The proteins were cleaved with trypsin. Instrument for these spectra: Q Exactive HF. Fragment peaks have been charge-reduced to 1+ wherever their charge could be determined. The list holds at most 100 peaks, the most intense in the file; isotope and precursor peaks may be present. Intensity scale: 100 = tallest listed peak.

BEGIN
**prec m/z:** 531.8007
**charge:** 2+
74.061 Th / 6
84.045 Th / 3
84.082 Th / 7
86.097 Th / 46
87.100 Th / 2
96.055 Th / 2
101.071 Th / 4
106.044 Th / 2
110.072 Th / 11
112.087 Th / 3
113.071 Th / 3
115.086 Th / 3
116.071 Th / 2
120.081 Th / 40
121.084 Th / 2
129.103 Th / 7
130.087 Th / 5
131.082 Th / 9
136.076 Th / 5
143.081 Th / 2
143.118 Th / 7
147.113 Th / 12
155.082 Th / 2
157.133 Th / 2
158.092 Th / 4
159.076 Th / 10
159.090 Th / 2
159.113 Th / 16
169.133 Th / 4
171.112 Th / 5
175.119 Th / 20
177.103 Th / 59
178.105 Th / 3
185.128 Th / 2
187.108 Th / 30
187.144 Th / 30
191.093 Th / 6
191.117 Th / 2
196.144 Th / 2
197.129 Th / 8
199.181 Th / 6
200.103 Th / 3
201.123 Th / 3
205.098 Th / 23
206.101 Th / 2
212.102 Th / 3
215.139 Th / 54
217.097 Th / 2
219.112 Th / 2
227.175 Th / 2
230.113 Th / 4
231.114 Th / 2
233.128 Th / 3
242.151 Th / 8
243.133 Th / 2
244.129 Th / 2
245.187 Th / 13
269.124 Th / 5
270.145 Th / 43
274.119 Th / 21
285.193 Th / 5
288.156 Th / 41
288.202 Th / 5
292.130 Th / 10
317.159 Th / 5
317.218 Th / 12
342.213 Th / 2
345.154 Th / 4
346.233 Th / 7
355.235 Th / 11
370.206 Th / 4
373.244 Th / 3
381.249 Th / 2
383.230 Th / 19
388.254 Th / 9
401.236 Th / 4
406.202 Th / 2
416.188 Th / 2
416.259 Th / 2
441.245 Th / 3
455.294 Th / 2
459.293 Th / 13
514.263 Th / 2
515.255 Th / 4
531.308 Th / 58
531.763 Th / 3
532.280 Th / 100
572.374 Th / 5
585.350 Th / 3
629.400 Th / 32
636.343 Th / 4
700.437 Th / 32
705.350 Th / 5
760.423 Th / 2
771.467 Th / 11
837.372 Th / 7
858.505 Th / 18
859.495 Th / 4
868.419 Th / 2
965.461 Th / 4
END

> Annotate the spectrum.
m/z 147.113: y_1 +K
m/z 317.218: y_3 +GI
m/z 388.254: y_4 +A
m/z 459.293: y_5 +A
m/z 572.374: y_6 +I
m/z 629.400: y_7 +G
m/z 700.437: y_8 +A
m/z 771.467: y_9 +A
m/z 858.505: y_10 +S
m/z 205.098: b_2 +GF
m/z 292.130: b_3 +S
m/z 129.103: y_1-H2O
m/z 130.087: y_1-NH3
m/z 274.119: b_3-H2O
m/z 345.154: b_4-H2O
m/z 177.103: a_2
m/z 200.103: int. AAG
m/z 212.102: int. SAA-H2O
m/z 230.113: int. SAA
m/z 242.151: int. AGI
m/z 84.082: imm K-NH3
m/z 86.097: imm L/I
m/z 120.081: imm F
m/z 87.100: imm L/I iso1
m/z 121.084: imm F iso1
m/z 178.105: a_2 iso1
m/z 206.101: b_2 iso1

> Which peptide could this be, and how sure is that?
GFSAAGIAAGIK
Match confidence: confident